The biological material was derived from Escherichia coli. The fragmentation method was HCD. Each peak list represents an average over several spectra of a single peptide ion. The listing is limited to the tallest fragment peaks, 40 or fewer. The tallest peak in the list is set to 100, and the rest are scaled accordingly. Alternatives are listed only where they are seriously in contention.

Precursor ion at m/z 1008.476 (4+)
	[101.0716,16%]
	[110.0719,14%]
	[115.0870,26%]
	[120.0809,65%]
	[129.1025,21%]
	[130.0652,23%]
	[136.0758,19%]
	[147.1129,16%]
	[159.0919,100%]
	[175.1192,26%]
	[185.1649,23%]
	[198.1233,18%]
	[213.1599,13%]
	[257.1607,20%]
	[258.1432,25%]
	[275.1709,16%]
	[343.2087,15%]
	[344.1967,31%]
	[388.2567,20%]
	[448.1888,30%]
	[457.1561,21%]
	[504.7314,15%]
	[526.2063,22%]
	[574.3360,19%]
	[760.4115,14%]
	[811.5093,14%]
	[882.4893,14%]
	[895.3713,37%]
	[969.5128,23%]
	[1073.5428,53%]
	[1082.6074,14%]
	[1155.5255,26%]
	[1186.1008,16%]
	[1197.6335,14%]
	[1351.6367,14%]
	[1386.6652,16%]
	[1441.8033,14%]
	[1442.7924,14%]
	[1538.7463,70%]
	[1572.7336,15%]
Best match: GN(deam)WQLVMHNYEEASPQPC(cam)AMNLRPFEAVWWLQK [less likely, 35%]; alternatively GNWQLVMHN(deam)YEEASPQPC(cam)AMNLRPFEAVWWLQK [less likely, 25%]
The peaks do not settle the modification site.
Peak assignments for the first candidate: 101.07 imm(Q); 110.07 imm(H); 120.08 imm(F); 129.10 y1-H2O; 136.08 imm(Y); 147.11 y1; 159.09 imm(W); 185.16 internal LV-CO; 213.16 internal LV; 257.16 y2-H2O; 258.14 y2-NH3; 275.17 y2; 344.20 internal LVM; 388.26 y3; 574.34 y4; 760.41 y5; 1073.54 y17(2+); 1186.10 y19(2+)